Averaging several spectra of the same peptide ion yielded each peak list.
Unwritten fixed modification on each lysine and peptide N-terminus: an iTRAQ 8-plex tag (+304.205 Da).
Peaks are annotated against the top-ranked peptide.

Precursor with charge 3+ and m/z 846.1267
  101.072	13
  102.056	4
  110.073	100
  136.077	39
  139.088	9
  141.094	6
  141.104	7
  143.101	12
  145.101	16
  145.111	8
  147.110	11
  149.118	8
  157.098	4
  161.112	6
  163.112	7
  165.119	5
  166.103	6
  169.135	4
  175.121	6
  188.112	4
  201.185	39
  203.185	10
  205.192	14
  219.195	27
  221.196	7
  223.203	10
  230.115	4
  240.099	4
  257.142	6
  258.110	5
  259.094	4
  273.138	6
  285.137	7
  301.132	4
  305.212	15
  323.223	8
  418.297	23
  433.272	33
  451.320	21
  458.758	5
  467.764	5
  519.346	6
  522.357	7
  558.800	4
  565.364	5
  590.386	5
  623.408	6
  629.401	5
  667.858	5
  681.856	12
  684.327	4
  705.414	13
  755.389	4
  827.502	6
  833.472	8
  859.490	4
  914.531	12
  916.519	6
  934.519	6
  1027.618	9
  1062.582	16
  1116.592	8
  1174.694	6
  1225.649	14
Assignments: 101.07 = imm. Q | 110.07 = imm. H | 136.08 = imm. Y | 230.12 = internal QT | 257.14 = internal HF-CO | 273.14 = internal YH-CO | 285.14 = internal HF | 301.13 = internal YH | 305.21 = cleaved tag | 418.30 = b1 | 451.32 = y1 | 519.35 = b2 | 522.36 = y2 | 590.39 = b3 | 623.41 = y3 | 681.86 = b9^2 | 705.41 = b4 | 755.39 = b10^2 | 827.50 = y5 | 833.47 = b5 | 914.53 = y6 | 934.52 = b6 | 1027.62 = y7 | 1062.58 = b7 | 1174.69 = y8 | 1225.65 = b8
Rank 1: LTADQTQYHFLSGFTAK - 0.99
Modified residues: only the fixed ones
Elemental formula: C102[13C]14H178N28[15N]2O33
Calculated monoisotopic mass: 2535.3583 Da
Intensity explained: 52%
Cleavages seen: 15 of 16
Source protein: Phosphoenolpyruvate carboxykinase (ATP) (pckA, P22259)
Taxon: Escherichia coli
Order not fixed by the main ion series: G13-F14

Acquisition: Organism: Escherichia coli. Ion dissociation was performed by HCD.